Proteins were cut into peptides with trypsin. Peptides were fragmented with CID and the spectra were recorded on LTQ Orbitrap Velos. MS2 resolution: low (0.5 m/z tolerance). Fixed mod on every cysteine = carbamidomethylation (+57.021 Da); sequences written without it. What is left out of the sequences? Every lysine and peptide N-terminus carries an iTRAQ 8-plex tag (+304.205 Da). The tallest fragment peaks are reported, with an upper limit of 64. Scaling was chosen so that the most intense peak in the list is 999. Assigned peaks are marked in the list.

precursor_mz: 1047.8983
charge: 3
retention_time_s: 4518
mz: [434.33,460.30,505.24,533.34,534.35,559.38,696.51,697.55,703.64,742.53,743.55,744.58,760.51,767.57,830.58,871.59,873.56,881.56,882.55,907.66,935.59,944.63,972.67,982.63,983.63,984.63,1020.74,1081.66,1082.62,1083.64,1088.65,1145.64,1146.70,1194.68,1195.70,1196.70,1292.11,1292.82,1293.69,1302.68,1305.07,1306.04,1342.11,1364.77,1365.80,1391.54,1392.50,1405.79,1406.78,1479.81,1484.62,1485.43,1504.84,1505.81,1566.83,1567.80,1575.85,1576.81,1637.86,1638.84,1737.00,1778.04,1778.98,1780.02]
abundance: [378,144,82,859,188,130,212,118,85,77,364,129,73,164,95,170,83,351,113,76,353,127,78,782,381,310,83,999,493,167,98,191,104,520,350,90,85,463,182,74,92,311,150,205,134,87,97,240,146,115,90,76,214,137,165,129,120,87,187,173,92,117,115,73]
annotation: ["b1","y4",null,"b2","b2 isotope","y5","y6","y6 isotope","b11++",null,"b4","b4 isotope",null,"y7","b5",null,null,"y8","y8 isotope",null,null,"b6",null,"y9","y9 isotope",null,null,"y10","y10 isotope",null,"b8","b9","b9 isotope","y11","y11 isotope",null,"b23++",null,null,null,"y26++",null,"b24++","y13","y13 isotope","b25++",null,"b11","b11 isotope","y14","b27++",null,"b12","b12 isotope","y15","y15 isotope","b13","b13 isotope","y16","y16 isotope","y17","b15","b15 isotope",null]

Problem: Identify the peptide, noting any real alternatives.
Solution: EVPISNGSGFIVASDGLIVTNAHVVADR, almost certain

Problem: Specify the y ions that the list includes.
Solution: y4, y5, y6, y7, y8, y9, y10, y11, y13, y14, y15, y16, y17 and y26.